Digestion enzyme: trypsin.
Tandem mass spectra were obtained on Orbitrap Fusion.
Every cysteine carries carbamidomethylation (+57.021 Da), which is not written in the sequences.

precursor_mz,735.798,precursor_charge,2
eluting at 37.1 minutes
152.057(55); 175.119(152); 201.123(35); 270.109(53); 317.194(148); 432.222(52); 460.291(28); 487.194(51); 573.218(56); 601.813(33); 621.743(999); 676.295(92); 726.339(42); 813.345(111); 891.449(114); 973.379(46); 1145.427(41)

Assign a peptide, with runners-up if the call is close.
LDPGDCHEDDAAR
Estimated confidence: almost certain
Alternative assignments: n/a

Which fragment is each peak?
- y11^2, 621.74
- y1, 175.12
- y3, 317.19
- y7, 813.35
- y6, 676.30
- y10^2, 573.22
- int(DPG), 270.11
- y4, 432.22
- y8^2, 487.19
- y8, 973.38
- y10, 1145.43
- a2, 201.12

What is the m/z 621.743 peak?
m/z 621.743 is identified as y11^2, representing the last 11 residues (PGDCHEDDAAR), charge 2+.

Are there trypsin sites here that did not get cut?
No, none.

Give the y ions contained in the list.
y1, y3, y4, y6, y7, y8, y10 and y11.